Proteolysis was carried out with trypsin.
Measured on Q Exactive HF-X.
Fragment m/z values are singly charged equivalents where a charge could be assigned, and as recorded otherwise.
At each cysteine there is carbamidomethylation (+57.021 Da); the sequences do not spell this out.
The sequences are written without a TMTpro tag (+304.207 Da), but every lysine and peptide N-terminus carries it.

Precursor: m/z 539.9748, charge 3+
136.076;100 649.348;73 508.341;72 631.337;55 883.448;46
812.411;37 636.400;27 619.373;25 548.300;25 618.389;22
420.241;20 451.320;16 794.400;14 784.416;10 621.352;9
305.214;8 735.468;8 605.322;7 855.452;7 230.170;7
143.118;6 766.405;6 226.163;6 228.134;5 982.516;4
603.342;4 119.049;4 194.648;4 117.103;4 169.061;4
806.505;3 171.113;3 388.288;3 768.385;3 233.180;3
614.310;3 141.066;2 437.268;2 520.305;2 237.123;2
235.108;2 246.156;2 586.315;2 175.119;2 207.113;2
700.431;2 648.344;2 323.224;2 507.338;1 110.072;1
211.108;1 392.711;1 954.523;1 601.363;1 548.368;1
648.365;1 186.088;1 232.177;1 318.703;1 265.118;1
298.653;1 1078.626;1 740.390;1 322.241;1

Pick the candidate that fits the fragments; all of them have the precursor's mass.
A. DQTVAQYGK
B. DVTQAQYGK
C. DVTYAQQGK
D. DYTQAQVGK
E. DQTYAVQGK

Option E, DQTYAVQGK. Matched b and y fragment ions: 6 for A, 4 for B, 7 for C, 8 for D and 13 for E.

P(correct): 99%
Marked peaks:
  136.076 immonium Y
  143.118 AV-CO internal
  171.113 AV internal
  186.088 QG internal
  207.113 YA-CO internal
  226.163 y1++
  228.134 VQ internal
  235.108 YA internal
  237.123 TY-CO internal
  265.118 TY internal
  305.214 whole tag
  318.703 y3++
  420.241 b1
  451.320 y1
  508.341 y2
  520.305 a2
  548.300 b2
  618.389 y3-H2O
  619.373 y3-NH3
  621.352 a3
  631.337 b3-H2O
  636.400 y3
  649.348 b3
  735.468 y4
  784.416 a4
  794.400 b4-H2O
  806.505 y5
  812.411 b4
  855.452 a5
  883.448 b5
  954.523 a6
  982.516 b6